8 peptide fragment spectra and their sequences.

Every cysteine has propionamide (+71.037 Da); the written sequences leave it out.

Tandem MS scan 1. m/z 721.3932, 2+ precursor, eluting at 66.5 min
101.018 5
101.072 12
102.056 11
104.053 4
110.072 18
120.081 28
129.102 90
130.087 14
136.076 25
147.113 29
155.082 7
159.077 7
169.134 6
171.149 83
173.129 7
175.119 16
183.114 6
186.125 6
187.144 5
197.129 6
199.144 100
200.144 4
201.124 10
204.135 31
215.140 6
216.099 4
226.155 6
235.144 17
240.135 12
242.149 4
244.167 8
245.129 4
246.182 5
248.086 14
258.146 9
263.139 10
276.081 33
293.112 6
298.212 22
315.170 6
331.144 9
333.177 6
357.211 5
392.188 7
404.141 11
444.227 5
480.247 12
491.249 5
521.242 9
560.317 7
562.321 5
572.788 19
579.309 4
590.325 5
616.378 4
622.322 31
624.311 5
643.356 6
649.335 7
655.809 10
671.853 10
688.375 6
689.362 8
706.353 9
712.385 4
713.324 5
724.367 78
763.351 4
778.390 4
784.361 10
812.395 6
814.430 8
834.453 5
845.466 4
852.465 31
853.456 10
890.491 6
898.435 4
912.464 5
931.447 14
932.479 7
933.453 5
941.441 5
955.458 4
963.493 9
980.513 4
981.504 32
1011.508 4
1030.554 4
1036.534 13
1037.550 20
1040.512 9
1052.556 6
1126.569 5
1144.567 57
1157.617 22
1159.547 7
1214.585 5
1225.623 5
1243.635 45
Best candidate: VVVYEKPFFEGK (almost certain, 99%)
Calculated monoisotopic mass: 1440.7653 Da
Error: +4.5 ppm
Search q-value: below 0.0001
Peak annotations:
- 102.06: immonium E
- 120.08: immonium F
- 129.10: y1-18
- 130.09: y1-17
- 136.08: immonium Y
- 147.11: y1
- 171.15: a2
- 186.13: y2-18
- 199.14: b2
- 204.14: y2
- 226.16: internal KP
- 235.14: internal VY-28
- 240.14: internal EK-18
- 245.13: internal PF
- 258.15: internal EK
- 263.14: internal VY
- 293.11: internal YE
- 298.21: b3
- 315.17: y3-18
- 333.18: y3
- 480.25: y4
- 491.25: internal VVYE
- 521.24: internal PFFE
- 572.79: y9^2
- 622.32: y10^2
- 671.85: y11^2
- 706.35: y6-18
- 712.39: precursor-18^2
- 724.37: y6
- 834.45: y7-18
- 852.47: y7
- 963.49: y8-18
- 981.50: y8
- 1144.57: y9
- 1225.62: y10-18
- 1243.64: y10

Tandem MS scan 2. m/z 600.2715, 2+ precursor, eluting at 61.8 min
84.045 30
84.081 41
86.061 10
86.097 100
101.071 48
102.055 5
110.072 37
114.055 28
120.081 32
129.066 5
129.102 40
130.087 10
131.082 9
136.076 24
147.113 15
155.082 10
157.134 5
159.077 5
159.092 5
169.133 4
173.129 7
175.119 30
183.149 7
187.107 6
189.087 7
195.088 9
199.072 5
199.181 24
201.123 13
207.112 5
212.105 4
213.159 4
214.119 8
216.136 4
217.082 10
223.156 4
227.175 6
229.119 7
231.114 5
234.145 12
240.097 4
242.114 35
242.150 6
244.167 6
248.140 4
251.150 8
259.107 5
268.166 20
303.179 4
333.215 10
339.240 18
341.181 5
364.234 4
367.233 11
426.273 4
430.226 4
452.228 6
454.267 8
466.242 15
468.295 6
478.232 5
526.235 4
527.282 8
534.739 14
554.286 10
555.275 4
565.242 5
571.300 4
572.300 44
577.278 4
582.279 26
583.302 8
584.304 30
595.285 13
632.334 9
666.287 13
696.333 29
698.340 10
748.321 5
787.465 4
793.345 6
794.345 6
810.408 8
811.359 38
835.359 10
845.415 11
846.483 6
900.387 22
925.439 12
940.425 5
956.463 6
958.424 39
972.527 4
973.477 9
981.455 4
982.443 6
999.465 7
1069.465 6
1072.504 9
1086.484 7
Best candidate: [Acetyl]-AQFDTEYQR (almost certain, 99%)
Calculated monoisotopic mass: 1198.5255 Da
Error: +2.5 ppm
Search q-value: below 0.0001
Peak annotations:
- 84.05: immonium E-18
- 86.06: a1
- 101.07: immonium Q
- 102.06: immonium E
- 114.06: b1
- 120.08: immonium F
- 136.08: immonium Y
- 175.12: y1
- 214.12: a2
- 242.11: b2
- 303.18: y2
- 466.24: y3
- 534.74: y8-18^2
- 577.28: y4-18
- 595.29: y4
- 696.33: y5
- 793.35: y6-18
- 794.35: y6-18 iso1
- 811.36: y6
- 940.43: y7-18
- 958.42: y7
- 1069.47: y8-17
- 1086.48: y8

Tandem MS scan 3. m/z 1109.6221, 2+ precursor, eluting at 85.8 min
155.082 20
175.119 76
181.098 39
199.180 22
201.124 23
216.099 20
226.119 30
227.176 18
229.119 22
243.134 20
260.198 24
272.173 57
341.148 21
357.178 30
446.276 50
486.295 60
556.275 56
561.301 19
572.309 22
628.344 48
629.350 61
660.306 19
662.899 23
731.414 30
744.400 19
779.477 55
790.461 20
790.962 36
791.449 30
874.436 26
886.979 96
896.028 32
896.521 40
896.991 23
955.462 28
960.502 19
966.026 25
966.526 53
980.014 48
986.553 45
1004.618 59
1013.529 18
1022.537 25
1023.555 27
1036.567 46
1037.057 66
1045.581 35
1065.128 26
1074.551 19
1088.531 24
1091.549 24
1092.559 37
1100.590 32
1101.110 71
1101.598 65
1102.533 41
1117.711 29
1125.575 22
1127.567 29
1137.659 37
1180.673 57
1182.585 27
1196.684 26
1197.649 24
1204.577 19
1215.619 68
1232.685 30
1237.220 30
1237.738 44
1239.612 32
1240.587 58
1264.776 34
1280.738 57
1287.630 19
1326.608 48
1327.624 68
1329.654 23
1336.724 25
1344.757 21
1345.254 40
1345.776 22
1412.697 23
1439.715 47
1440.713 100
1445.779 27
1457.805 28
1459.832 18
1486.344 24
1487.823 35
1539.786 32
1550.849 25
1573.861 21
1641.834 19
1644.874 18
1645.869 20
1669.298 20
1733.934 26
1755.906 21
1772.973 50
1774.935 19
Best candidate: ALLEFAQGRPLGPHGLDWLK (highly likely, 90%)
Calculated monoisotopic mass: 2217.2059 Da
Error: +10.7 ppm
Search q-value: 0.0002
Peak annotations:
- 260.20: y2
- 446.28: y3
- 561.30: y4
- 731.41: y6
- 744.40: b14^2
- 886.98: b17^2
- 980.01: b18^2
- 986.55: b9
- 1022.54: y9
- 1036.57: b19^2
- 1100.59: precursor-18^2
- 1101.11: precursor-17^2
- 1196.68: b11
- 1232.69: y11
- 1445.78: y13
- 1487.82: b14
- 1573.86: y14
- 1644.87: y15
- 1645.87: y15 iso1
- 1755.91: b17-17
- 1772.97: b17
- 1774.94: y16-17

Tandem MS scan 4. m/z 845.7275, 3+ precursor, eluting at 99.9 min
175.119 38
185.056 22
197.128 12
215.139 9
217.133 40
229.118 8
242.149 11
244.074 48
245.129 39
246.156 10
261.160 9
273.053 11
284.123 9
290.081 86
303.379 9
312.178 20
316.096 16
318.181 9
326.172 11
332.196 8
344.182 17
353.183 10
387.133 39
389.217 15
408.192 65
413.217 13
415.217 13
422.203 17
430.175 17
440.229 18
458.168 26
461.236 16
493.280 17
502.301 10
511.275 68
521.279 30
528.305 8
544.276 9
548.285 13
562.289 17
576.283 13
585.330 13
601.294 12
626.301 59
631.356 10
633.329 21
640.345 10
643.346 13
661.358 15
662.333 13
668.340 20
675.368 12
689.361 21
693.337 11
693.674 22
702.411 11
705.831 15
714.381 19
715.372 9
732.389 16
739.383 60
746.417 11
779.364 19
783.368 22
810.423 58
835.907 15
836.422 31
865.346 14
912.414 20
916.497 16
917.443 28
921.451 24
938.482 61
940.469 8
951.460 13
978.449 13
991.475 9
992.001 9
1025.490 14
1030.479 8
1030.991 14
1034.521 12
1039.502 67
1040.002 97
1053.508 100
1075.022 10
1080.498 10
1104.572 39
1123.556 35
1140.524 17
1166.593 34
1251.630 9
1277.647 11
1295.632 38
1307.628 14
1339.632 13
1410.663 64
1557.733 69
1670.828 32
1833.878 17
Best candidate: CDPAPFYLFDEIDQALDAQHR (almost certain, 99%)
Calculated monoisotopic mass: 2534.1536 Da
Error: +2.8 ppm
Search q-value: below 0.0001
Peak annotations:
- 175.12: y1
- 217.13: internal PF-28
- 229.12: internal ID
- 245.13: internal PF
- 261.16: internal LF
- 284.12: internal DPA
- 290.08: b2
- 312.18: y2
- 387.13: b3
- 408.19: internal PFY
- 413.22: internal PAPF
- 430.18: a4
- 458.17: b4
- 511.28: y4
- 521.28: internal PFYL
- 576.28: internal PAPFY
- 626.30: y5
- 668.34: internal PFYLF
- 705.83: y12^2
- 739.38: y6
- 779.36: y13^2
- 783.37: internal PFYLFD
- 810.42: y7
- 835.91: y14^2
- 917.44: y15^2
- 921.45: y8-17
- 938.48: y8
- 1030.99: y17-17^2
- 1039.50: y17^2
- 1040.00: y17^2 iso1
- 1053.51: y9
- 1075.02: y18^2
- 1123.56: y19^2
- 1166.59: y10
- 1295.63: y11
- 1410.66: y12
- 1557.73: y13
- 1670.83: y14
- 1833.88: y15

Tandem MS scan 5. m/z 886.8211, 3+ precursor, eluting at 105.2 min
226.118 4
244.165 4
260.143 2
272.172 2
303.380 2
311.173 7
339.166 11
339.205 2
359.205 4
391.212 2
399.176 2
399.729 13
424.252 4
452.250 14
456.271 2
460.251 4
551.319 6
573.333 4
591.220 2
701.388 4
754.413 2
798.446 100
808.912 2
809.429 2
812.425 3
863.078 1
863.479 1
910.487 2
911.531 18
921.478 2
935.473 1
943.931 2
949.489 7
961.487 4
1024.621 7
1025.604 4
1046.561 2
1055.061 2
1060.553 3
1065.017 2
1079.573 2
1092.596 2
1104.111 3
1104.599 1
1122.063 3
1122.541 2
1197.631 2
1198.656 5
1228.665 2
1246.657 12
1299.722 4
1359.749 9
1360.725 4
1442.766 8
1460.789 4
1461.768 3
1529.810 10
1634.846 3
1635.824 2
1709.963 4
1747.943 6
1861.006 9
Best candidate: [Gln->pyro-Glu]-QGGLLVNFHPSILTCLLPQLTSPR (almost certain, 99%)
Calculated monoisotopic mass: 2657.4363 Da
Error: +1.9 ppm
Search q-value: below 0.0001
Peak annotations:
- 226.12: internal PQ
- 272.17: y2
- 311.17: a4
- 339.17: b4
- 339.21: internal LPQ
- 359.21: y3
- 391.21: y7-17^2
- 399.18: internal NFH
- 399.73: y7^2
- 452.25: b5
- 456.27: y8^2
- 460.25: y4
- 551.32: b6
- 573.33: y5
- 701.39: y6
- 798.45: y7
- 808.91: b15-18^2
- 812.43: b8
- 911.53: y8
- 949.49: b9
- 1024.62: y9
- 1104.11: y19^2
- 1198.66: y10
- 1228.67: b12-18
- 1246.66: b12
- 1299.72: y11
- 1359.75: b13
- 1442.77: b14-18
- 1460.79: b14
- 1634.85: b15
- 1709.96: y15
- 1747.94: b16
- 1861.01: b17

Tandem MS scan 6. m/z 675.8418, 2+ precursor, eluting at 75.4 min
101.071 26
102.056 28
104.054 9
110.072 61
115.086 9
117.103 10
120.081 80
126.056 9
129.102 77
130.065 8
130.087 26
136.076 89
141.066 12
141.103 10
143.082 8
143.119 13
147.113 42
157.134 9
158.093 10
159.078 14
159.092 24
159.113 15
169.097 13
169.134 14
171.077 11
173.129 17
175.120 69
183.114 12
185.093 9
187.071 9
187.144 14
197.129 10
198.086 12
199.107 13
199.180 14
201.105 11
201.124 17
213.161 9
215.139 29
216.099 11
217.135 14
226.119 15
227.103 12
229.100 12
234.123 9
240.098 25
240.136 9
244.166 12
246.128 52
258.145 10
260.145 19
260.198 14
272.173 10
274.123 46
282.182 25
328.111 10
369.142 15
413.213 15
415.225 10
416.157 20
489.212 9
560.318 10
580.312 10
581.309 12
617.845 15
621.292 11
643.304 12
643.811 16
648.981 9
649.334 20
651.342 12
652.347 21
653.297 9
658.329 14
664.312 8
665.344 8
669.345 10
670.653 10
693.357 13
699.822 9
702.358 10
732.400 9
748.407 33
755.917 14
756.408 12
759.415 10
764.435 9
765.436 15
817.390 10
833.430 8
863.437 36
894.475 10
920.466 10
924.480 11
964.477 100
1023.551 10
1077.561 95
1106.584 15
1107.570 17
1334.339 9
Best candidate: VCLTDVTIMER (almost certain, 99%)
Calculated monoisotopic mass: 1349.6683 Da
Error: +0.5 ppm
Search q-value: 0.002
Peak annotations:
- 102.06: immonium E
- 104.05: immonium M
- 158.09: y1-17
- 175.12: y1
- 246.13: a2
- 274.12: b2
- 649.33: y5
- 702.36: b6
- 748.41: y6
- 863.44: y7
- 964.48: y8
- 1077.56: y9

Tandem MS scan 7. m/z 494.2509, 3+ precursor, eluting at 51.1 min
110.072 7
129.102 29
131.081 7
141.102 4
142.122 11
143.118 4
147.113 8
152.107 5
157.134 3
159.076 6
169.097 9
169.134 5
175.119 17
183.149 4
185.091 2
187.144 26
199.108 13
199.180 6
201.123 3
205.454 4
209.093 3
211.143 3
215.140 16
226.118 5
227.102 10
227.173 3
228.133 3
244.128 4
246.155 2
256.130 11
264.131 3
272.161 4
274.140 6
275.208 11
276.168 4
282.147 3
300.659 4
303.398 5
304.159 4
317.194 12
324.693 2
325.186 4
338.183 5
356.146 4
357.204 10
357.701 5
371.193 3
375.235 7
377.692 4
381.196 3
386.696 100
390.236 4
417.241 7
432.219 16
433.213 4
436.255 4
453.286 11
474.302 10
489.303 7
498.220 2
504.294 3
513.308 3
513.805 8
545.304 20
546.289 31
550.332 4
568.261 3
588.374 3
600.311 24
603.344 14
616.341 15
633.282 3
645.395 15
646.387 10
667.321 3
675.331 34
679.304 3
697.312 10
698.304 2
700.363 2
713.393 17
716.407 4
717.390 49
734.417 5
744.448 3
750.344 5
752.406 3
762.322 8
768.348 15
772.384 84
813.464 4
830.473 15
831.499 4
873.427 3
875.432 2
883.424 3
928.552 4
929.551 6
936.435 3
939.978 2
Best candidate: SLHTEEAPALDAAR (almost certain, 99%)
Calculated monoisotopic mass: 1479.7318 Da
Error: -0.6 ppm
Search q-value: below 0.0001
Peak annotations:
- 110.07: immonium H
- 175.12: y1
- 201.12: b2
- 246.16: y2
- 317.19: y3
- 338.18: b3
- 357.20: y7^2
- 432.22: y4
- 545.30: y5
- 616.34: y6
- 679.30: b6-18
- 697.31: b6
- 713.39: y7
- 750.34: b7-18
- 768.35: b7
- 936.44: b9

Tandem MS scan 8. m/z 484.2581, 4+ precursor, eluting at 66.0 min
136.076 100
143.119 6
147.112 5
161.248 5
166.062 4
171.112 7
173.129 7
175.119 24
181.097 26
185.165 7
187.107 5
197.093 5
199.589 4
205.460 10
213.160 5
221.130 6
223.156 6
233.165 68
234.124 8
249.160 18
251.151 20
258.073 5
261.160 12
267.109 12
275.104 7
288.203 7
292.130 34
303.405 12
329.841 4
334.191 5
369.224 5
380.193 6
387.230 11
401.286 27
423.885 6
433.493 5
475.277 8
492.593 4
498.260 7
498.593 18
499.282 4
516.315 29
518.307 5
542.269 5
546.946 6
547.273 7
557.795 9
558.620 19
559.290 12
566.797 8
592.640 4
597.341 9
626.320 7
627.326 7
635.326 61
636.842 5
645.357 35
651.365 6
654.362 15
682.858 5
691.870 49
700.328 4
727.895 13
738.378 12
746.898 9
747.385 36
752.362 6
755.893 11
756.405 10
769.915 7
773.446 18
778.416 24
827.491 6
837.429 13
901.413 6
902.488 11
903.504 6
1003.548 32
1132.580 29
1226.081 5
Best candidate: FLYQLHETEKEDLIR (almost certain, 99%)
Calculated monoisotopic mass: 1932.9945 Da
Error: +4.5 ppm
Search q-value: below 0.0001
Peak annotations:
- 136.08: immonium Y
- 175.12: y1
- 223.16: internal LH-28
- 233.17: a2
- 251.15: internal LH
- 261.16: b2
- 267.11: internal HE
- 288.20: y2
- 292.13: internal YQ
- 380.19: internal LHE
- 387.23: y6^2
- 401.29: y3
- 423.89: y10^3
- 499.28: y4-17
- 516.32: y4
- 542.27: internal YQLH
- 557.80: y9-18^2
- 558.62: y13^3
- 566.80: y9^2
- 626.32: y10-18^2
- 635.33: y10^2
- 645.36: y5
- 682.86: y11-18^2
- 691.87: y11^2
- 746.90: y12-18^2
- 747.39: y12-17^2
- 755.89: y12^2
- 773.45: y6
- 837.43: y13^2
- 902.49: y7
- 1003.55: y8
- 1132.58: y9

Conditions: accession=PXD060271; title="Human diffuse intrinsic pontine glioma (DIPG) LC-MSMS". Taxon: Homo sapiens. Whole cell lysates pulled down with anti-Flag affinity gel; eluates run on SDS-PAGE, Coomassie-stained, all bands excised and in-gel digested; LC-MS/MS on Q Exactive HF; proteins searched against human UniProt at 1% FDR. Cleaved with trypsin. Run on Q Exactive HF, fragmented with HCD.